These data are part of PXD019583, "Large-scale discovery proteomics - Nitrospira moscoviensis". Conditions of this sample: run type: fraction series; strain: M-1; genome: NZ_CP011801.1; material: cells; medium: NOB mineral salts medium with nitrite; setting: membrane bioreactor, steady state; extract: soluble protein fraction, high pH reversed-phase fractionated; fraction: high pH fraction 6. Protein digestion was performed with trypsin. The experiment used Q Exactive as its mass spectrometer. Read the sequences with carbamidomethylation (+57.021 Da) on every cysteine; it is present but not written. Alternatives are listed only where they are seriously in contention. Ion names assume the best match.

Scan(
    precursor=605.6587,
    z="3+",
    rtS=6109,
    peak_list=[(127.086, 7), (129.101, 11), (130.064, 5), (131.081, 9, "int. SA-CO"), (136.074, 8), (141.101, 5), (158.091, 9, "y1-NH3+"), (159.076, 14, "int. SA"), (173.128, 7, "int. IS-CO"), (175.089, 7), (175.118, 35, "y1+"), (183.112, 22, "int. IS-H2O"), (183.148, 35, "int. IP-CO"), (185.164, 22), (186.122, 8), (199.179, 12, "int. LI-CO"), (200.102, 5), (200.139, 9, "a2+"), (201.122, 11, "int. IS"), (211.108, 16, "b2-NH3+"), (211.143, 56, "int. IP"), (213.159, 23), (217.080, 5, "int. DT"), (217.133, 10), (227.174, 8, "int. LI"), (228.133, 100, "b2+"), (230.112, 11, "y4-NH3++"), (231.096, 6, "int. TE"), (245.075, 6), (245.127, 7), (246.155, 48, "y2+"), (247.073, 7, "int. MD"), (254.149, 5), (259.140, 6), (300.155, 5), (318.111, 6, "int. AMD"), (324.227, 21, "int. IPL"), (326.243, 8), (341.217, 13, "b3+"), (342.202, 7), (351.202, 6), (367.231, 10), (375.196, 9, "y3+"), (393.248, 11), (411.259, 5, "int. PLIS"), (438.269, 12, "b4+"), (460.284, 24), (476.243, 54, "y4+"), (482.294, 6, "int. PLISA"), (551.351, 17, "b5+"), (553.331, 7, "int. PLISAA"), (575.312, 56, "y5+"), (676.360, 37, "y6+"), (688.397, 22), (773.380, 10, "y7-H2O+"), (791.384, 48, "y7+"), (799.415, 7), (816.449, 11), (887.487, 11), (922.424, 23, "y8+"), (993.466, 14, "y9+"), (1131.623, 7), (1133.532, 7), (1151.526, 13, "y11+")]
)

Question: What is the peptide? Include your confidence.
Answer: INIPLISAAMDTVTEAR
ID confidence: 0.99
Probably mixed in: VLLLDEPFAQIDALTR (3+, m/z 605.34): 213.159 -> b2+; 326.243 -> b3+; 460.284 -> y4+; 688.397 -> y6+; 816.449 -> y7+; 887.487 -> y8+